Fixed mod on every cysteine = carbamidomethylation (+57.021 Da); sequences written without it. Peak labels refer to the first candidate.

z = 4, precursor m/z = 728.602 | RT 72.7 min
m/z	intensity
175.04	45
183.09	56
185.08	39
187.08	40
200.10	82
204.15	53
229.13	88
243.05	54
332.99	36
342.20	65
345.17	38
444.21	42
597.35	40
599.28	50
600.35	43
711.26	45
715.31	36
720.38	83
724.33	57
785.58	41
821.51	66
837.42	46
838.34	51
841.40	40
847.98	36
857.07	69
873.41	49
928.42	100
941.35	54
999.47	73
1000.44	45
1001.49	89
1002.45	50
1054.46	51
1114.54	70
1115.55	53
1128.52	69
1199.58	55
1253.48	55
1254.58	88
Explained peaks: y2 (204.15), y5 (599.28), y7 (841.40), y8 (928.42), y9 (999.47), y10 (1128.52), y15 2+ (821.51), a2 (200.10), y16 2+ or b15 2+ (857.07), y11 or b10 (1199.58), y9 isotope (1000.44)
Proposed peptide: QVEQEKSELQAALEEAEASLEHEEGK
How sure: confident
Elemental formula: C121H195N33O50 | Theoretical neutral mass: 2910.3731 Da | Bond coverage: 7 of 25 | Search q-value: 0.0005 | Source protein: Myosin-1 (MYH1, P12882) | Position in protein: 1536-1561 | Neutral mass: 2910.379 Da

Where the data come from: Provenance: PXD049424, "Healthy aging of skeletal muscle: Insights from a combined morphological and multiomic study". The sample was prepared from Homo sapiens. Conditions of this sample: material: skeletal muscle biopsy; clinical group: healthy (no neuromuscular disorder); extract: whole tissue protein lysate, tryptic digest. The proteins were cleaved with trypsin. The mass spectrometer used was Orbitrap Fusion Lumos, with HCD as the fragmentation method. Fragment m/z values are accurate only to about 0.5.